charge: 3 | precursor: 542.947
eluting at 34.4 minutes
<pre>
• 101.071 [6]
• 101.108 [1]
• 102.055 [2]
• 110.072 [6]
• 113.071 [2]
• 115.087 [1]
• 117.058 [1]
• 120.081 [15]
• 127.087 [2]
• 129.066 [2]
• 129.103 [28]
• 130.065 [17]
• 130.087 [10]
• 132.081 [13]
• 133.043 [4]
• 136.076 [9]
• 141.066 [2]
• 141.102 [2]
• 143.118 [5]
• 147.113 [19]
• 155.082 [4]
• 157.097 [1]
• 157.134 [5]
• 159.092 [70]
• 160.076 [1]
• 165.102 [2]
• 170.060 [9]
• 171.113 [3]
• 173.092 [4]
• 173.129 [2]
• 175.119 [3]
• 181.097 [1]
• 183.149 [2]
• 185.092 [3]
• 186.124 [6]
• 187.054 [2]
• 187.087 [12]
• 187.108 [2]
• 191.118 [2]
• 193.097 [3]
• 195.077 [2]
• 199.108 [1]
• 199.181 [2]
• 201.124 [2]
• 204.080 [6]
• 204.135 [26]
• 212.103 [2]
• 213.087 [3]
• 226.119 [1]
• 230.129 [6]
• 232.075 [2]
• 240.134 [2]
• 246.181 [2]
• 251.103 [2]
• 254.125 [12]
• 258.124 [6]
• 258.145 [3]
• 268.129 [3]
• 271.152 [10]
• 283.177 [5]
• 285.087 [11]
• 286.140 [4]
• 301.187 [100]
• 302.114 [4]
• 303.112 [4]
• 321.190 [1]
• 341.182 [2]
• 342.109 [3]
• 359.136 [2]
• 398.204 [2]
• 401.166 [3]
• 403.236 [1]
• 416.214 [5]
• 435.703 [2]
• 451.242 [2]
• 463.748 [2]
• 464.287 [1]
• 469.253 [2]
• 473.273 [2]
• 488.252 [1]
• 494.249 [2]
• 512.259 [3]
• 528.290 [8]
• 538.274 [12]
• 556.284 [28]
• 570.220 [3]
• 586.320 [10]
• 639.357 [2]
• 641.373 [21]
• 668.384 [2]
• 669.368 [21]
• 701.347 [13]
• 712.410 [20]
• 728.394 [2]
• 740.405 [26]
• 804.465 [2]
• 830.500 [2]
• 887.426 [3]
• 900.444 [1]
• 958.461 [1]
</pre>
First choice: NRPTSIAWDGLDPGK
Confidence: high
PTMs: none; Calculated monoisotopic mass: 1625.8162 Da; Share of listed intensity explained: 73%; Cleavages seen: 11 of 14; Neutral mass: 1625.819 Da; Order not fixed by the main ion series: N1-R2, P3-T4, G10-L11
Fragment ions:
| m/z | ion |
|---|---|
| 101.108 | imm. K |
| 127.087 | internal PG-CO |
| 129.103 | y1-H2O |
| 130.087 | y1-NH3 |
| 143.118 | internal GL-CO |
| 147.113 | y1 |
| 155.082 | internal PG |
| 159.092 | imm. W |
| 171.113 | internal GL |
| 173.129 | internal SI-CO |
| 181.097 | internal PT-H2O |
| 185.092 | internal DP-CO |
| 186.124 | y2-H2O |
| 187.108 | y2-NH3 |
| 199.108 | internal PT |
| 201.124 | internal SI |
| 204.135 | y2 |
| 213.087 | internal DP |
| 230.129 | internal AW-CO |
| 254.125 | b2-NH3 |
| 258.124 | internal AW |
| 268.129 | internal PTS-H2O |
| 271.152 | b2 |
| 283.177 | y3-H2O |
| 286.140 | internal PTS |
| 301.187 | y3 |
| 302.114 | internal WD |
| 359.136 | internal WDG |
| 398.204 | y4-H2O |
| 401.166 | internal DGLD |
| 416.214 | y4 |
| 435.703 | y8-NH3^2 |
| 451.242 | b4-H2O |
| 463.748 | b8^2 |
| 469.253 | b4 |
| 512.259 | b9-H2O^2 |
| 528.290 | a5 |
| 538.274 | b5-H2O |
| 556.284 | b5 |
| 586.320 | y6 |
| 641.373 | a6 |
| 669.368 | b6 |
| 701.347 | y7 |
| 712.410 | a7 |
| 740.405 | b7 |
| 887.426 | y8 |
| 958.461 | y9 |

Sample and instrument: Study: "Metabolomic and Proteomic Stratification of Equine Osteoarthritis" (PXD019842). The sample derives from Equus caballus. Synovial fluid treated with hyaluronidase and filtered; native or ProteoMiner-depleted; trypsin (plus Lys-C for depleted) digestion; nanoLC Q Exactive, 60, 90 or 120 min gradients. Experimental condition: material: synovial fluid; extract: native (no depletion). Peptides were generated by digestion with trypsin. Instrument = Q Exactive.